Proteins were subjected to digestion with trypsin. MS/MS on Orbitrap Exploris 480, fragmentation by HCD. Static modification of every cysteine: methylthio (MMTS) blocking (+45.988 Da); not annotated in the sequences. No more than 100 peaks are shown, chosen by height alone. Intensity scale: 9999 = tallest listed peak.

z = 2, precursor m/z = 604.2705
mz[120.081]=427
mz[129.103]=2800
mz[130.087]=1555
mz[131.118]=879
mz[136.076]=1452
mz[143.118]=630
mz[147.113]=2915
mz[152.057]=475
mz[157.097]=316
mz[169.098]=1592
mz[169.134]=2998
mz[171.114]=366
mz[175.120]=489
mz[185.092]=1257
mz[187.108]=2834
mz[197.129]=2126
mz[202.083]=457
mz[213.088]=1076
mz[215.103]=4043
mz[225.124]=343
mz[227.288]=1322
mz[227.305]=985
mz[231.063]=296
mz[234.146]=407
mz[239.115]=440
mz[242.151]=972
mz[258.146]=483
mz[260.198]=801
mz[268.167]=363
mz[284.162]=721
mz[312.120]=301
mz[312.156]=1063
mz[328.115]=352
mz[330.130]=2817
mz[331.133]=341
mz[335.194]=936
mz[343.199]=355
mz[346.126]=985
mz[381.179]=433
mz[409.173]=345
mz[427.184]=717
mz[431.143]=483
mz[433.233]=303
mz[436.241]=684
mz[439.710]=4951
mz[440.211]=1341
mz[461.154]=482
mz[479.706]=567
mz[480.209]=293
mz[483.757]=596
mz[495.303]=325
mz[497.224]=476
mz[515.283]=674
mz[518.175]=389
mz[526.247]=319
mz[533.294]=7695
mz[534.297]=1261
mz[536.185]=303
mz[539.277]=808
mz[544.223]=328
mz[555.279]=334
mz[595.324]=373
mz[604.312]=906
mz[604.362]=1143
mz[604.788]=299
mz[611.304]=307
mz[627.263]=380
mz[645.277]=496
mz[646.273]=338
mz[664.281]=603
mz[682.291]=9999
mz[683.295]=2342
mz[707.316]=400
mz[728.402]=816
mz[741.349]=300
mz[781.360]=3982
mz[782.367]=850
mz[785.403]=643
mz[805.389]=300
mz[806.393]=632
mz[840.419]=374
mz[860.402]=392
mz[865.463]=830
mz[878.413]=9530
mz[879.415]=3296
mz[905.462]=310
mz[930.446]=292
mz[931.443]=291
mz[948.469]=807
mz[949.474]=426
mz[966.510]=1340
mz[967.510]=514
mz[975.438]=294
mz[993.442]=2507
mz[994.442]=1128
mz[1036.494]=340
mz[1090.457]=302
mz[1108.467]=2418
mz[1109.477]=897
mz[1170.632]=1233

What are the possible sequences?
VDDPVCPTTSK
Match confidence: 0.99
Close rivals: none

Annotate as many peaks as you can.
y1-H2O+ (129.103), y1-NH3+ (130.087), y1+ (147.113), internal PV-CO (169.134), internal DP-CO (185.092), a2+ (187.108), internal PV (197.129), internal DP (213.088), b2+ (215.103), internal DD (231.063), y2+ (234.146), y5-H2O++ (258.146), b3-H2O+ (312.120), internal DPV (312.156), internal DDP (328.115), b3+ (330.130), b3+ isotope (331.133), y3+ (335.194), internal PVC (346.126), b4-H2O+ (409.173), b4+ (427.184), y4+ (436.241), y8++ (439.710), y8++ isotope (440.211), internal DPVC (461.154), y9++ (497.224), y5-H2O+ (515.283), b5+ (526.247), y5+ (533.294), y5+ isotope (534.297), internal PVCPT (544.223), internal PVCPTT (645.277), y6-H2O+ (664.281), y6+ (682.291), y6+ isotope (683.295), y7+ (781.360), y7+ isotope (782.367), y8-H2O+ (860.402), y8+ (878.413), y8+ isotope (879.415), y9-H2O+ (975.438), y9+ (993.442), y9+ isotope (994.442), y10-H2O+ (1090.457), y10+ (1108.467), y10+ isotope (1109.477)

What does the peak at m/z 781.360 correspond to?
The annotation at m/z 781.360 is y7+, which stands for the last 7 residues (VCPTTSK), charge 1+.

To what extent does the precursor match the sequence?
theoretical_mz=604.2703; error=+0.3 ppm.